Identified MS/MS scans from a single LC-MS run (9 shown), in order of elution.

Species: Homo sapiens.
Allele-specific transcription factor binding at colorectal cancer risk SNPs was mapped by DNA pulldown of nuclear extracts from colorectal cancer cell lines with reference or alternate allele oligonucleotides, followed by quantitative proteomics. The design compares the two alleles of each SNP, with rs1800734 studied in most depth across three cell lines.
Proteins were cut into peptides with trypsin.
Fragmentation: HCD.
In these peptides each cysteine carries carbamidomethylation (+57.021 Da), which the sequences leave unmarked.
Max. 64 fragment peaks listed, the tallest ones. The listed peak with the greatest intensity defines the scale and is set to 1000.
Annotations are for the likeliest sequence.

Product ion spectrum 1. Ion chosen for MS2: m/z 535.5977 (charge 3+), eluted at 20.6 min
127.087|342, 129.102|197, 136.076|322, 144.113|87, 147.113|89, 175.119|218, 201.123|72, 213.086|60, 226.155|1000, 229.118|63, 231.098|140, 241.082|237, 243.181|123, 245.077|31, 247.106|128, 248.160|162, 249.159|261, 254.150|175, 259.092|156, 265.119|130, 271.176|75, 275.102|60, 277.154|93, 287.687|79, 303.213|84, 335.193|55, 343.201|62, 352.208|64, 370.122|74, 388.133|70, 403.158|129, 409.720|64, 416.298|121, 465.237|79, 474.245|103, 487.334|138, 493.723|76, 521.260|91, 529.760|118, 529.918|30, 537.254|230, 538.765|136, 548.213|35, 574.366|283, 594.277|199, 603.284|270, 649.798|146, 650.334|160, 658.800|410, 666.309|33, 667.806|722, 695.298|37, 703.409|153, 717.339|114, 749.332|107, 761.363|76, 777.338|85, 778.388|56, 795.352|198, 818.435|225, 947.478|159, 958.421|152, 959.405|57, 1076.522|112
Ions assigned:
* 175.119 = y1 +R
* 303.213 = y2 +K
* 416.298 = y3 +L
* 487.334 = y4 +A
* 574.366 = y5 +S
* 287.687 = y5(2+)
* 703.409 = y6 +E
* 352.208 = y6(2+)
* 818.435 = y7 +D
* 409.720 = y7(2+)
* 947.478 = y8 +E
* 474.245 = y8(2+)
* 1076.522 = y9 +E
* 538.765 = y9(2+)
* 603.284 = y10(2+) +E
* 667.806 = y11(2+) +E
* 717.339 = y12(2+) +V
* 271.176 = b2 +(carb)-KV
* 343.201 = y6-18(2+)
* 465.237 = y8-18(2+)
* 529.760 = y9-18(2+)
* 594.277 = y10-18(2+)
* 658.800 = y11-18(2+)
* 254.150 = b2-17
* 127.087 = b2-18(2+)
* 144.113 = a1
* 243.181 = a2
* 529.918 = parent-17(3+)
* 201.123 = int(VE-28)
* 229.118 = int(VE)
* 231.098 = int(EE-28)
* 241.082 = int(EE-18)
* 245.077 = int(ED)
* 259.092 = int(EE)
* 370.122 = int(EEE-18)
* 388.133 = int(EEE)
Peptide call: (carb)-KVEEEEDESALKR (98%)
Modified residues: carbamylation on the N-terminus
Calculated mass: 1603.7689 Da
Protein: DNA replication licensing factor MCM6 (MCM6, Q14566)
Protein's organism: Homo sapiens

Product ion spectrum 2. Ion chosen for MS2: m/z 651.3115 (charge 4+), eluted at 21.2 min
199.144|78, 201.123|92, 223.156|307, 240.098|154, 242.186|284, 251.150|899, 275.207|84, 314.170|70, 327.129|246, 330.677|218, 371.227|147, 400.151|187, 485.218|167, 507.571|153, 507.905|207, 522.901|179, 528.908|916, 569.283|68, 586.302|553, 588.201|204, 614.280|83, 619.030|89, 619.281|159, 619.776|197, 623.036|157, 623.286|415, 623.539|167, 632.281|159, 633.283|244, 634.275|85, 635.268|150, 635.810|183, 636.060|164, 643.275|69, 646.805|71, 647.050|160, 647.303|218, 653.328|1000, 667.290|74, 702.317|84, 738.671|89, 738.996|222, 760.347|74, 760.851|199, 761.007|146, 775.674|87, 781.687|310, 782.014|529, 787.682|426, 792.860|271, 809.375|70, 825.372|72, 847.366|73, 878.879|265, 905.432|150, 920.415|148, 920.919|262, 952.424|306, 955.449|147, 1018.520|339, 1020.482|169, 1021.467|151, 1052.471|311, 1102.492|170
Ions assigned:
* 275.207 = y2 +KK
* 330.677 = y5(2+) +THM(ox)
* 792.860 = y12(2+)
* 528.908 = y12(3+)
* 878.879 = y14(2+) +GD
* 952.424 = y15(2+) +F
* 635.268 = y15(3+)
* 1052.471 = y17(2+) +SI
* 787.682 = y19(3+) +EQ
* 623.036 = y20(4+) +K
* 242.186 = b2 +LK
* 371.227 = b3 +E
* 1018.520 = b9
* 760.851 = y12-64(2+)
* 920.415 = y15-64(2+)
* 569.283 = b5-17
* 646.805 = parent-18(4+)
* 647.050 = parent-17(4+)
* 623.286 = y20(4+)+i
* 623.539 = y20(4+)+2i
* 647.303 = parent-17(4+)+i
* 920.919 = y15-64(2+)+i
Peptide call: LKEQSIFGDHRDEEEETHM(ox)KK (90%)
Modified residues: oxidation on M19
Calculated mass: 2601.2129 Da
Protein: Drebrin (DBN1, Q16643)
Protein's organism: Homo sapiens

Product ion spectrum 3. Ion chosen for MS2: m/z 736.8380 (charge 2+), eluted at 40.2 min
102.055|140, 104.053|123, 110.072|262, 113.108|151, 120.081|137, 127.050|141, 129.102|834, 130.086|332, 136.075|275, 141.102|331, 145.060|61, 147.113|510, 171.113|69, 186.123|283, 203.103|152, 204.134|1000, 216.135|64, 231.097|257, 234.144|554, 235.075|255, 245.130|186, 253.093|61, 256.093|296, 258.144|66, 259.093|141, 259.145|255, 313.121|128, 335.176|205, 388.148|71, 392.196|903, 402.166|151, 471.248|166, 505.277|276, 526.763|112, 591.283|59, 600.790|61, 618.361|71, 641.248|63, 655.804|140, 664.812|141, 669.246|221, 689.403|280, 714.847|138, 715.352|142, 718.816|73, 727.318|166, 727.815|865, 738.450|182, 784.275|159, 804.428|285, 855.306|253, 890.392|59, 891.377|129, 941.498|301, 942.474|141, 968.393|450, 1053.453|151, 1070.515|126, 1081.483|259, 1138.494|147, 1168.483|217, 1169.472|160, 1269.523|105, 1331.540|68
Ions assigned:
* 147.113 = y1 +K
* 204.134 = y2 +G
* 335.176 = y3 +M
* 392.196 = y4 +G
* 505.277 = y5 +I
* 618.361 = y6 +L
* 689.403 = y7 +A
* 804.428 = y8 +D
* 941.498 = y9 +H
* 471.248 = y9(2+)
* 1070.515 = y10 +E
* 664.812 = y12(2+) +EE
* 145.060 = b2 +GS
* 669.246 = b6
* 784.275 = b7 +D
* 855.306 = b8 +A
* 968.393 = b9 +L
* 1081.483 = b10 +I
* 1138.494 = b11 +G
* 1269.523 = b12 +M
* 129.102 = y1-18
* 130.086 = y1-17
* 186.123 = y2-18
* 526.763 = y10-18(2+)
* 591.283 = y11-18(2+)
* 655.804 = y12-18(2+)
* 127.050 = b2-18
* 256.093 = b3-18
* 641.248 = a6
* 171.113 = int(IG)
* 231.097 = int(EE-28)
* 253.093 = int(HD)
* 259.093 = int(EE)
* 102.055 = imm E
* 104.053 = imm M
* 110.072 = imm H
Peptide call: GSEEEHDALIGMGK (99%)
Modified residues: none
Calculated mass: 1471.6613 Da
Protein: Trinucleotide repeat-containing gene 18 protein (TNRC18, O15417)
Protein's organism: Homo sapiens

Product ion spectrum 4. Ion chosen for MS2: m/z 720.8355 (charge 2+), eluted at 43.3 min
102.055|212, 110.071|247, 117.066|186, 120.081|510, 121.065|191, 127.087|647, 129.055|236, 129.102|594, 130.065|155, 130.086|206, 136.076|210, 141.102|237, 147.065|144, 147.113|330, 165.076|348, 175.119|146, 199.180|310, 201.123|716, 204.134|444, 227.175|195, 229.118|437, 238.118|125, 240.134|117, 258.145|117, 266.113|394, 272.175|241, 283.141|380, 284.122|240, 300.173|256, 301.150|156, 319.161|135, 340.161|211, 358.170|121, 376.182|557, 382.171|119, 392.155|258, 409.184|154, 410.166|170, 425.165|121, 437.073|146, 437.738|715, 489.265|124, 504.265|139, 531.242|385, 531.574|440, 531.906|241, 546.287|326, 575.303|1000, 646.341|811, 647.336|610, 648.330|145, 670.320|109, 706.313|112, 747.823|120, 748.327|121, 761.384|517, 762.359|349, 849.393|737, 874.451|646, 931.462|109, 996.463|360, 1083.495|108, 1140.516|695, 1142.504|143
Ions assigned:
* 147.113 = y1 +K
* 204.134 = y2 +G
* 319.161 = y3 +D
* 376.182 = y4 +G
* 489.265 = y5 +L
* 546.287 = y6 +G
* 647.336 = y7 +T
* 762.359 = y8 +D
* 849.393 = y9 +S
* 996.463 = y10 +F
* 1083.495 = y11 +S
* 1140.516 = y12 +G
* 301.150 = b2 +(carb)-EK
* 358.170 = b3 +G
* 129.102 = y1-18
* 130.086 = y1-17
* 283.141 = b2-18
* 284.122 = b2-17
* 340.161 = b3-18
* 102.055 = imm E
* 120.081 = imm F
Peptide call: (carb)-EKGSFSDTGLGDGK (99%)
Modified residues: carbamylation on the N-terminus
Calculated mass: 1439.6529 Da
Protein: Thyroid hormone receptor-associated protein 3 (THRAP3, Q9Y2W1)
Protein's organism: Homo sapiens

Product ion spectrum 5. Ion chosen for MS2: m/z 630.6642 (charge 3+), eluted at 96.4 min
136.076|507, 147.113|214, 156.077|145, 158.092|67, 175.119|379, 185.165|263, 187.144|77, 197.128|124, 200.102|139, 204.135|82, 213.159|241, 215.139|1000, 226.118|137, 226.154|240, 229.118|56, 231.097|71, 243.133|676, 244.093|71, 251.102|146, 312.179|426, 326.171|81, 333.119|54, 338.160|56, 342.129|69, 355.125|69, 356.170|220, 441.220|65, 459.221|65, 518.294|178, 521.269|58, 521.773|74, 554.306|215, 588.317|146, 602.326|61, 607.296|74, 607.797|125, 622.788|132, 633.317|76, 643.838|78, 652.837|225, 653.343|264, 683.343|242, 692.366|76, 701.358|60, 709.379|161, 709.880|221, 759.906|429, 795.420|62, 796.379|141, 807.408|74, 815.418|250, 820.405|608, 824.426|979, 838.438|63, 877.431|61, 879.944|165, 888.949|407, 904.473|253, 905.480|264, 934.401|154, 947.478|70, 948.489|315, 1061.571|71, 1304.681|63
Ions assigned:
* 175.119 = y1 +R
* 312.179 = y2 +H
* 441.220 = y3 +E
* 554.306 = y4 +L
* 683.343 = y5 +E
* 820.405 = y6 +H
* 948.489 = y7 +K
* 1061.571 = y8 +L
* 588.317 = y9(2+) +N
* 1304.681 = y10 +E
* 652.837 = y10(2+)
* 709.379 = y11(2+) +I
* 759.906 = y12(2+) +T
* 824.426 = y13(2+) +E
* 888.949 = y14(2+) +E
* 243.133 = b2 +LE
* 158.092 = y1-17
* 643.838 = y10-18(2+)
* 815.418 = y13-18(2+)
* 879.944 = y14-18(2+)
* 215.139 = a2
* 231.097 = int(ET)
* 244.093 = int(EN)
* 653.343 = y10(2+)+i
* 709.880 = y11(2+)+i
Peptide call: LEETIENLKHELEHR (99%)
Modified residues: none
Calculated mass: 1888.9643 Da
Protein: Formin-1 (FMN1, Q68DA7)
Protein's organism: Homo sapiens

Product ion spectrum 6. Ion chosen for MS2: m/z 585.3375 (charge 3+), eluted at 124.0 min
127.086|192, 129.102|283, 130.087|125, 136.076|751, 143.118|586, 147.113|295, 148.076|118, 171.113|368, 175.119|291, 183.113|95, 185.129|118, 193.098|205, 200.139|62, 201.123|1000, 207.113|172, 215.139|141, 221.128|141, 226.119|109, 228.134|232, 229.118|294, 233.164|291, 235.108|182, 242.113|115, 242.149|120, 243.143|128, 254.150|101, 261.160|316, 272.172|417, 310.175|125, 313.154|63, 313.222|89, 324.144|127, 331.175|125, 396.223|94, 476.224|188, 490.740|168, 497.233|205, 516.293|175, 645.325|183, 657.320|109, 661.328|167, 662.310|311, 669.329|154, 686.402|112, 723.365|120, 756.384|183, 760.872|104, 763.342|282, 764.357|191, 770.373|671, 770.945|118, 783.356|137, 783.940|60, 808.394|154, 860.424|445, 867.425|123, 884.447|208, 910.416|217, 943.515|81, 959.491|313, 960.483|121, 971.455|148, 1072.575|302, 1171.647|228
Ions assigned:
* 147.113 = y1 +K
* 310.175 = y2 +Y
* 661.328 = y5 +HDV
* 860.424 = y7 +AQ
* 959.491 = y8 +V
* 1072.575 = y9 +L
* 1171.647 = y10 +V
* 770.945 = y14(2+)
* 129.102 = y1-18
* 130.087 = y1-17
* 243.143 = a3
* 242.149 = int(AGI)
* 313.222 = int(IAK)
* 136.076 = imm Y
Peptide call: (carb)-VAGIAKVLVAQHDVYK (98%)
Modified residues: carbamylation on the N-terminus
Calculated mass: 1752.9887 Da
Protein: Electron transfer flavoprotein subunit alpha, mitochondrial (ETFA, P13804)
Protein's organism: Homo sapiens

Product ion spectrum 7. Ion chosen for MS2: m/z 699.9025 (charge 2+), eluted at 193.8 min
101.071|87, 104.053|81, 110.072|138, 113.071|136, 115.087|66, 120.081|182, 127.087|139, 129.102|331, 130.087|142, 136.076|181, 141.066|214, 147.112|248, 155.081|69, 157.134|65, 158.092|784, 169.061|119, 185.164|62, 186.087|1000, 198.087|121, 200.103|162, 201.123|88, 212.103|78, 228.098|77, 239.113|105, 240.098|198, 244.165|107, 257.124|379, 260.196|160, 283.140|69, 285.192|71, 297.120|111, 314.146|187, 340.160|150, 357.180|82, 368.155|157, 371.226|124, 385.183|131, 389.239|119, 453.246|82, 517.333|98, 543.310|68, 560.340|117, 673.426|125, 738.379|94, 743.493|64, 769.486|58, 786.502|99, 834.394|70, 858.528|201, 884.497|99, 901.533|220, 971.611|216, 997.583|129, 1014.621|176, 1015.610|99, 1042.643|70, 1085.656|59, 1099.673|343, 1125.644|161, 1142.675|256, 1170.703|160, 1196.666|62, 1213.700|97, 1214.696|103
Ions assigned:
* 147.112 = y1 +K
* 260.196 = y2 +L
* 389.239 = y3 +E
* 560.340 = y4 +K(carb)
* 673.426 = y5 +L
* 786.502 = y6 +L
* 901.533 = y7 +D
* 1014.621 = y8 +L
* 1085.656 = y9 +A
* 1142.675 = y10 +G
* 186.087 = b2 +NA
* 257.124 = b3 +A
* 314.146 = b4 +G
* 385.183 = b5 +A
* 129.102 = y1-18
* 130.087 = y1-17
* 371.226 = y3-18
* 543.310 = y4-17
* 769.486 = y6-17
* 997.583 = y8-17
* 1125.644 = y10-17
* 169.061 = b2-17
* 239.113 = b3-18
* 240.098 = b3-17
* 297.120 = b4-17
* 368.155 = b5-17
* 158.092 = a2
* 200.103 = int(AAG)
* 285.192 = int(LK(carb))
Peptide call: NAAGALDLLK(carb)ELK (99%)
Modified residues: carbamylation on K10
Calculated mass: 1397.7878 Da
Protein: Transcription elongation factor A protein 1 (TCEA1, P23193)
Protein's organism: Homo sapiens

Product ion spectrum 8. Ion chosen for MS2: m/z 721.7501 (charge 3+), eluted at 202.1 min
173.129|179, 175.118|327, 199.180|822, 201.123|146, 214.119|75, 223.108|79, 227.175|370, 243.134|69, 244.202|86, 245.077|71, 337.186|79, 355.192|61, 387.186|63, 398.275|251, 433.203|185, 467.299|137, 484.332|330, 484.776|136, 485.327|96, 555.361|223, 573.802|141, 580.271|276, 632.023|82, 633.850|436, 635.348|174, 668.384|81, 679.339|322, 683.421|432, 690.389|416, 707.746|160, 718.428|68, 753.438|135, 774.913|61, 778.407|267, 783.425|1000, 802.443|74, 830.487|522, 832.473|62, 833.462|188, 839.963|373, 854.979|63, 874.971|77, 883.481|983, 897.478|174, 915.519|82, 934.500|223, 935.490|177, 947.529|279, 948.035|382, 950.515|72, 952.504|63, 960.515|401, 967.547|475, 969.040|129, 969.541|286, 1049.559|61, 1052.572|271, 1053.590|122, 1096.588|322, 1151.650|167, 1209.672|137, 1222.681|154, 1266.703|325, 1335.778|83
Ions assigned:
* 175.118 = y1 +R
* 555.361 = y5
* 683.421 = y6 +Q
* 830.487 = y7 +F
* 967.547 = y8 +H
* 1096.588 = y9 +E
* 1209.672 = y10 +L
* 1266.703 = y11 +G
* 633.850 = y11(2+)
* 690.389 = y12(2+) +L
* 783.425 = y14(2+) +GE
* 839.963 = y15(2+) +L
* 883.481 = y16(2+) +S
* 947.529 = y17(2+) +K
* 632.023 = y17(3+)
* 398.275 = b3 +(carb)-ILK
* 950.515 = y8-17
* 774.913 = y14-17(2+)
* 874.971 = y16-17(2+)
* 467.299 = b4-18
* 173.129 = int(SL-28)
* 201.123 = int(SL)
* 243.134 = int(EL)
* 387.186 = int(SLGE)
* 948.035 = y17(2+)+i
Peptide call: (carb)-ILKSLGELGLEHFQAPLVR (95%); or ILK(carb)SLGELGLEHFQAPLVR (5%)
Modified residues: carbamylation on the N-terminus
Calculated mass: 2162.2212 Da
Protein: Opioid growth factor receptor (OGFR, Q9NZT2)
Protein's organism: Homo sapiens

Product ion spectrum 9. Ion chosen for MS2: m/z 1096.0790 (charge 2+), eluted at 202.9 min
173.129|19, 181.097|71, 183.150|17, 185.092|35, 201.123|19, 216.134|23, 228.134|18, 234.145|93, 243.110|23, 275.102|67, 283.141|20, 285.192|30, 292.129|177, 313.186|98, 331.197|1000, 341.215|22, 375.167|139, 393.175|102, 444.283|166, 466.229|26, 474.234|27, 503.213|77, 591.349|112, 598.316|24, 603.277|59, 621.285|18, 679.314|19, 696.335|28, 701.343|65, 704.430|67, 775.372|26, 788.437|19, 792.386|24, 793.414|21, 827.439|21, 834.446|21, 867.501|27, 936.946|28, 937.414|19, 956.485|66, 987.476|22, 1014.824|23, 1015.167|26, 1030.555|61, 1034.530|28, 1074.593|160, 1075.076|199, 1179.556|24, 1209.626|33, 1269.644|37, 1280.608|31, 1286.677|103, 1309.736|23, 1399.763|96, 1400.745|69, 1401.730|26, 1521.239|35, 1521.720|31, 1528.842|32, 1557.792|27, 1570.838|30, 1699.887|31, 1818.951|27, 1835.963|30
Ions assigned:
* 234.145 = y2 +SK
* 331.197 = y3 +P
* 444.283 = y4 +I
* 591.349 = y5 +F
* 704.430 = y6 +I
* 867.501 = y7 +Y
* 1030.555 = y8 +Y
* 1286.677 = y10 +QQ
* 1399.763 = y11 +L
* 1570.838 = y12 +K(carb)
* 1699.887 = y13 +E
* 292.129 = b2 +YQ
* 393.175 = b3 +T
* 621.285 = b5 +VE
* 792.386 = b6 +K(carb)
* 216.134 = y2-18
* 313.186 = y3-18
* 1269.644 = y10-17
* 275.102 = b2-17
* 375.167 = b3-18
* 474.234 = b4-18
* 603.277 = b5-18
* 775.372 = b6-17
* 173.129 = int(TV-28)
* 185.092 = int(PS)
* 201.123 = int(TV)
* 285.192 = int(K(carb)L)
Peptide call: YQTVEK(carb)LQQYYIFIPSK (99%)
Modified residues: carbamylation on K6
Calculated mass: 2190.1361 Da
Protein: Probable ATP-dependent RNA helicase DDX47 (DDX47, Q9H0S4)
Protein's organism: Homo sapiens